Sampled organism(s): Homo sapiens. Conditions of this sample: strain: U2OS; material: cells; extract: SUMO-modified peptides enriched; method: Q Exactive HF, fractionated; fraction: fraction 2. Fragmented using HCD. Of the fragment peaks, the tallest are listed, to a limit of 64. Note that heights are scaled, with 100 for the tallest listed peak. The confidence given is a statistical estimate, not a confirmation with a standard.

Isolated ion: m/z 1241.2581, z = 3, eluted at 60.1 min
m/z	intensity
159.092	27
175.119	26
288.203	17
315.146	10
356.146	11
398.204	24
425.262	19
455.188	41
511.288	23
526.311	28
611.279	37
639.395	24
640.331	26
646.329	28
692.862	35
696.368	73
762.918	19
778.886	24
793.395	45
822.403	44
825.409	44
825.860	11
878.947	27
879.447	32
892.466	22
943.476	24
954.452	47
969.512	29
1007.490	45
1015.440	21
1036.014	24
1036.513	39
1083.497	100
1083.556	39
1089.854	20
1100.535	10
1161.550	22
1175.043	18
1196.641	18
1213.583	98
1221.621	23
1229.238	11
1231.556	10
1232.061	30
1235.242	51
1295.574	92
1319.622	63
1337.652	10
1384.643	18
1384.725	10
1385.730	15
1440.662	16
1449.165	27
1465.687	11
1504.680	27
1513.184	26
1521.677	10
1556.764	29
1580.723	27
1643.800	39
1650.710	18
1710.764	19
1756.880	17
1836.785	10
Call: ADIRIKEEEPDPEEWQLSGDSTLNTNDLTHLR [90%]
Theoretical neutral mass: 3720.7867 Da | Explained intensity: 43% | Bond coverage: 17 of 31 | Protein: Transcription factor Sp3 (SP3, Q02447) | Taxon: Homo sapiens | Observed mass: 3720.752 Da
Identified fragments: W immonium at 159.092; y1 at 175.119; y2 at 288.203; internal WQ at 315.146; internal EEP at 356.146; y3 at 425.262; y4 at 526.311; y5 at 639.395; y12^2 at 692.862; y14^2 at 778.886; y15^2 at 822.403; y16^2 at 878.947; y16^2 isotope at 879.447; y8 at 969.512; y18^2 at 1036.014; y18^2 isotope at 1036.513; y9 at 1083.556; y19^2 at 1100.535; y10 at 1196.641; y21^2 at 1213.583; y23^2 at 1319.622; y12 at 1384.725; y12 isotope at 1385.730; y26-NH3^2 at 1504.680; y26^2 at 1513.184; y14 at 1556.764; y15 at 1643.800; y16 at 1756.880